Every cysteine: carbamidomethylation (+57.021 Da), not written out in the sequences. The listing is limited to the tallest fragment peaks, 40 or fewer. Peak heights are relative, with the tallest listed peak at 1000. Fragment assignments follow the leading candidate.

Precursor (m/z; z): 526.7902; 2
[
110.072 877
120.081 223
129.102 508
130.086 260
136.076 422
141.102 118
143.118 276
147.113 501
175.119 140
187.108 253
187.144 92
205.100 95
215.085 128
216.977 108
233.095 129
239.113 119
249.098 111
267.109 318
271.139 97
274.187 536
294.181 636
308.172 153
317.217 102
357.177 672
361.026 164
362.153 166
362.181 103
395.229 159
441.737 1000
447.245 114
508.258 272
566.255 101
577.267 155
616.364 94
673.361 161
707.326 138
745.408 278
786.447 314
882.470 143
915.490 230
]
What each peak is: 110.072 -> H immonium, 129.102 -> y1-H2O, 130.086 -> y1-NH3, 143.118 -> a2, 147.113 -> y1, 308.172 -> b3, 317.217 -> y3, 357.177 -> int(EAVG), 441.737 -> y8^2+, 566.255 -> b5, 616.364 -> y6, 745.408 -> y7, 882.470 -> y8
Candidate: AVHEEAVGLK - near certain, 99%
PTMs: none; Chemical formula: C46H77N13O15; Precursor mass error: -0.3 ppm; Explained intensity: 47%; Bond coverage: 6 of 9; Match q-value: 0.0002; Measured neutral mass: 1051.566 Da; Residues whose order the peaks leave open: A1-V2, A6-V7, G8-L9

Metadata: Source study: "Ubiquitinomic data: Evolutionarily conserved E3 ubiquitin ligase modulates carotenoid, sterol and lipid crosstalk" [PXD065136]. Organism(s): Phaffia rhodozyma. The study asks how the E3 ubiquitin ligase PTR1 regulates carotenoid, sterol and lipid metabolism in the astaxanthin-producing yeast Xanthophyllomyces dendrorhous. Ubiquitinated peptides from wild-type strain CBS 6938 cells were compared with those from a PTR1-disrupted mutant. Sample conditions: strain: CBS 6938; genotype: wild type; material: cells; time: 12 h culture; extract: K-ε-GG ubiquitin remnant peptide enrichment. The protease here was trypsin. Fragment spectra were generated by HCD and measured on Q Exactive HF-X.